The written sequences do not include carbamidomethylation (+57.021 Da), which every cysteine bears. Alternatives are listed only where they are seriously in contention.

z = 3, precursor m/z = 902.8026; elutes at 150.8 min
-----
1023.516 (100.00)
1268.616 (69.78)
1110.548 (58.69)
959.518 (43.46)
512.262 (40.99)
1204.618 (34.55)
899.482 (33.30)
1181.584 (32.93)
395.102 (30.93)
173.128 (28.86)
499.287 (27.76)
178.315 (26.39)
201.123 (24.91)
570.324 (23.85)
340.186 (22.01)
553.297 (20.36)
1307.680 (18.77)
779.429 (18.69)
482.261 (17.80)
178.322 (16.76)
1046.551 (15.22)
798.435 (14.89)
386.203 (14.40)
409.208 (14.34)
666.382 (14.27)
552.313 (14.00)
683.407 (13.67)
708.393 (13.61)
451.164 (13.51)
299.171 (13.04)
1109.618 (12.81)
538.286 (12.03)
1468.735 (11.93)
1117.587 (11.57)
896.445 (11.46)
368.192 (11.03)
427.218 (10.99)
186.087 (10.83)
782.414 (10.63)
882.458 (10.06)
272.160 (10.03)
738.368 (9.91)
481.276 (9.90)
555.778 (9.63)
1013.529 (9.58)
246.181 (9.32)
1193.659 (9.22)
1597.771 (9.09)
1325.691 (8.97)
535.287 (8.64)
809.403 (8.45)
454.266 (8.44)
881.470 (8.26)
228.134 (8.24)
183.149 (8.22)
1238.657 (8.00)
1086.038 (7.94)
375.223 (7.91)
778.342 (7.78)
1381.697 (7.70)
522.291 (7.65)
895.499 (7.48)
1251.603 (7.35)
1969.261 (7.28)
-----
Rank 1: SLANLALDTPIESISASPM(ox)AGLYEVK [99%]
PTMs: oxidation on M19
Elemental formula: C119H196N28O41S
Calculated mass: 2705.3833 Da
Mass error: +1.0 ppm
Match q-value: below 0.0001
Fragment matches: 1023.52 y9 | 1268.62 y12 | 1110.55 y10 | 959.52 y9-CH4SO | 512.26 y9++ | 1204.62 y12-CH4SO | 899.48 b9 | 1181.58 y11 | 173.13 a2 | 499.29 b5 | 201.12 b2 | 570.32 b6 | 340.19 internal PIE | 553.30 b6-NH3 | 1307.68 b13-H2O | 779.43 y7 | 482.26 b5-NH3 | 1046.55 y10-CH4SO | 798.44 b8 | 386.20 b4 | 666.38 b7-NH3 | 552.31 b6-H2O | 683.41 b7 | 708.39 y6 | 299.17 internal LAN | 1109.62 b11 | 538.29 y4 | 1468.74 y14 | 1117.59 y11-CH4SO | 368.19 b4-H2O | 427.22 internal LDTP | 186.09 internal AN | 882.46 b9-NH3 | 272.16 b3 | 481.28 b5-H2O | 555.78 y10++ | 246.18 y2 | 1597.77 y15 | 1325.69 b13 | 881.47 b9-H2O | 228.13 internal NL | 1238.66 b12 | 375.22 y3 | 1381.70 y13

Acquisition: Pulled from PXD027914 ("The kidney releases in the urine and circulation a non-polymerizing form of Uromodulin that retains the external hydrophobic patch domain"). Sample details: organism: Homo sapiens; method: Orbitrap Fusion Lumos, trypsin digest, EThcD. The peptides result from digestion with trypsin. Which fragmentation method? HCD.